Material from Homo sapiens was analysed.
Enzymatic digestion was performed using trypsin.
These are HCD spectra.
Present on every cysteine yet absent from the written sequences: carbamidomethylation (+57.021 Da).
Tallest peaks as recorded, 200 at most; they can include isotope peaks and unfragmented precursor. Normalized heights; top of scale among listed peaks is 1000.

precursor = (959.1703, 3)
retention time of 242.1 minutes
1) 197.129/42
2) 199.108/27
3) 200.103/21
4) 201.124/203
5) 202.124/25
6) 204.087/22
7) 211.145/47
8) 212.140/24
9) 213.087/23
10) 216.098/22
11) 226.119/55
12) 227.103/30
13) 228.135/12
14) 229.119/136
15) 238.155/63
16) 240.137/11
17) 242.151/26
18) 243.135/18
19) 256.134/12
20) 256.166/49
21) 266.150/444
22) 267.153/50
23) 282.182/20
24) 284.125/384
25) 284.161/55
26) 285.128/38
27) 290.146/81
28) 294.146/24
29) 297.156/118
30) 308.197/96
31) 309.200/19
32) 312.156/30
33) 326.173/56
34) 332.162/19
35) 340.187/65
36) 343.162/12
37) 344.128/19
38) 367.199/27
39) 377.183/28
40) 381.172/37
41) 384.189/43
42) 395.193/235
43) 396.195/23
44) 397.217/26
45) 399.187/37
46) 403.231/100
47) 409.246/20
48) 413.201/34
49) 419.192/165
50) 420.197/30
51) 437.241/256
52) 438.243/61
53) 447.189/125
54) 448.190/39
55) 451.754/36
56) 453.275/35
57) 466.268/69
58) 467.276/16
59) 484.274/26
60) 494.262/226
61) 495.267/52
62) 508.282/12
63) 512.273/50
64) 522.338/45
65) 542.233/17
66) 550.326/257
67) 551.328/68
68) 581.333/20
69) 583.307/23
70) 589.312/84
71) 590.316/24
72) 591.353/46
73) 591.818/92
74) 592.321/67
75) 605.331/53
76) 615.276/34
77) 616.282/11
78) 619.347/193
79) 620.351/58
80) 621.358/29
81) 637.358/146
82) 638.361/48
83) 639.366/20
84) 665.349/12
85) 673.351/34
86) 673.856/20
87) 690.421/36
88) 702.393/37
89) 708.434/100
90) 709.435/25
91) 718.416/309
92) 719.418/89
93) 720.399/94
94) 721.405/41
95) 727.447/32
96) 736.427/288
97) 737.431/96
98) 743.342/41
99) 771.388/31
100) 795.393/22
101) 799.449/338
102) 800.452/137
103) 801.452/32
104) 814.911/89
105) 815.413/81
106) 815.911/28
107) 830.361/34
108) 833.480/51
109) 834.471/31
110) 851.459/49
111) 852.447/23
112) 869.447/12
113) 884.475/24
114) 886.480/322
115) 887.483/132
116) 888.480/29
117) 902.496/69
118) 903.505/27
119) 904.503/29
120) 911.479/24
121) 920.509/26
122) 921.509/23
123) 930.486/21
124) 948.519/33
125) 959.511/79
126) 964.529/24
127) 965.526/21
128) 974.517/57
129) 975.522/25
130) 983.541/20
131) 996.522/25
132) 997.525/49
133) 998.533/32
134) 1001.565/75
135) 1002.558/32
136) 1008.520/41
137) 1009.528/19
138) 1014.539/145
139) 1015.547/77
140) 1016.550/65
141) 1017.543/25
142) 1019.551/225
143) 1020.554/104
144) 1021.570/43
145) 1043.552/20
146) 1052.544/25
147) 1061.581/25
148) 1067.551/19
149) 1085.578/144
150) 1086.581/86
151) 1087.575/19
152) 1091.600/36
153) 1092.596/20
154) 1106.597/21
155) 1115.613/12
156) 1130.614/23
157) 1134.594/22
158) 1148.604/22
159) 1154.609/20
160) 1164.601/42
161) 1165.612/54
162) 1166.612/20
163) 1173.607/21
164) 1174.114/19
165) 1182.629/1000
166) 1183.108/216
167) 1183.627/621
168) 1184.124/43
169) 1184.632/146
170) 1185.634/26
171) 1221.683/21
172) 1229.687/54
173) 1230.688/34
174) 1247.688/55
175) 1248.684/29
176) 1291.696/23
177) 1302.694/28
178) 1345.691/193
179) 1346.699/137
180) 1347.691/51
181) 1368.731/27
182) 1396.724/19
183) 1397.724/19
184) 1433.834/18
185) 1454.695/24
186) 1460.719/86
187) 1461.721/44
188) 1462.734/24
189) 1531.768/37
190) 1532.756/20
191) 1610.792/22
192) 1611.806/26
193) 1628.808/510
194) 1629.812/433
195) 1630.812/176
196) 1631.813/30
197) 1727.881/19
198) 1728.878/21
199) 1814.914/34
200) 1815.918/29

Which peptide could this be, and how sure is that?
DLPSVPPLELSVPADYPAQSPLWIDR
Reliability: 0.99

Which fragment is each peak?
197.129 is VP internal; 200.103 is AQ internal; 201.124 is a2; 211.145 is LP internal; 216.098 is QS internal; 229.119 is b2; 243.135 is LE internal; 266.150 is PSV-H2O internal; 267.153 is PSV-H2O internal iso1; 284.125 is PAD internal; 284.161 is PSV internal; 285.128 is PAD internal iso1; 290.146 is y2; 297.156 is PAQ internal; 308.197 is PPL internal; 309.200 is PPL internal iso1; 326.173 is b3; 332.162 is YPA internal; 340.187 is PLE internal; 384.189 is PAQS internal; 395.193 is b4-H2O; 396.195 is b4-H2O iso1; 403.231 is y3; 413.201 is b4; 437.241 is PPLE internal; 438.243 is PPLE internal iso1; 447.189 is PADY internal; 448.190 is PADY internal iso1; 453.275 is PLEL internal; 484.274 is a5; 494.262 is b5-H2O; 495.267 is b5-H2O iso1; 512.273 is b5; 550.326 is PPLEL internal; 551.328 is PPLEL internal iso1; 583.307 is y10-NH3²⁺; 589.312 is y4; 590.316 is y4 iso1; 591.353 is PSVPPL internal; 591.818 is y10²⁺; 592.321 is y10²⁺ iso1; 615.276 is PADYPA internal; 616.282 is PADYPA internal iso1; 637.358 is PPLELS internal; 638.361 is PPLELS internal iso1; 639.366 is PPLELS internal iso2; 673.351 is y11²⁺; 673.856 is y11²⁺ iso1; 702.393 is y5; 799.449 is y6; 800.452 is y6 iso1; 801.452 is y6 iso2; 814.911 is y14²⁺; 815.413 is y14²⁺ iso1; 815.911 is y14²⁺ iso2; 869.447 is y7-NH3; 886.480 is y7; 887.483 is y7 iso1; 888.480 is y7 iso2; 996.522 is y8-H2O; 1014.539 is y8; 1015.547 is y8 iso1; 1016.550 is y8 iso2; 1061.581 is b10; 1085.578 is y9; 1086.581 is y9 iso1; 1130.614 is b11-H2O; 1165.612 is y10-NH3; 1166.612 is y10-NH3 iso1; 1173.607 is y21-H2O²⁺; 1174.114 is y21-H2O²⁺ iso1; 1182.629 is y10; 1183.627 is y10 iso1; 1184.632 is y10 iso2; 1185.634 is y10 iso3; 1229.687 is b12-H2O; 1230.688 is b12-H2O iso1; 1247.688 is b12; 1248.684 is b12 iso1; 1345.691 is y11; 1346.699 is y11 iso1; 1460.719 is y12; 1461.721 is y12 iso1; 1462.734 is y12 iso2; 1531.768 is y13; 1610.792 is y14-H2O; 1611.806 is y14-H2O iso1; 1628.808 is y14; 1629.812 is y14 iso1; 1630.812 is y14 iso2; 1631.813 is y14 iso3; 1727.881 is y15; 1728.878 is y15 iso1; 1814.914 is y16; 1815.918 is y16 iso1